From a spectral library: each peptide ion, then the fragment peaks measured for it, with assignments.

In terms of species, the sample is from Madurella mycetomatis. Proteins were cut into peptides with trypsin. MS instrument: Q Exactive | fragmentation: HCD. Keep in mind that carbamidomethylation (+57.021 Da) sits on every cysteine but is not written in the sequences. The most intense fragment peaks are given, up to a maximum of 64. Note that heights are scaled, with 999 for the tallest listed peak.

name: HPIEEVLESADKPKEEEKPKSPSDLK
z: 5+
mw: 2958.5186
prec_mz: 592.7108
# m/z;rel. int.;Annotation
147.113;283;y1
155.092;78;
171.113;81;
175.119;278;
183.149;183;
198.087;91;
200.140;102;
211.144;125;
215.139;183;
226.119;171;
226.155;182;
235.119;363;b2
239.095;105;
240.133;119;
243.134;96;
244.130;149;
253.092;96;
257.123;82;
260.197;507;y2
266.124;156;
285.009;377;
299.061;181;
330.193;314;b3-H2O
340.185;79;int(PIE)
355.070;999;
418.992;136;
469.230;135;int(PIEE)
477.247;168;b4
540.305;99;
559.310;214;y5
560.297;101;
568.296;88;b15³⁺
575.269;199;
588.278;253;b5-H2O
606.288;662;b5
613.281;177;int(PKEEE)
637.253;153;
646.345;166;y6
659.354;172;
672.022;94;
677.355;177;
681.368;81;
687.345;242;b6-H2O
705.357;562;b6
718.368;176;
741.379;236;int(PKEEEK)
742.372;121;
748.909;87;y13-H2O²⁺
784.322;193;
788.468;107;
790.414;110;
806.427;209;y14²⁺
818.424;87;
855.357;123;
870.477;85;y15²⁺
871.493;295;y8
881.419;98;
919.458;319;
926.395;126;
1047.515;272;
1048.500;138;
1929.913;81;
2000.662;84;
2533.033;104;
Assignment confidence: 99%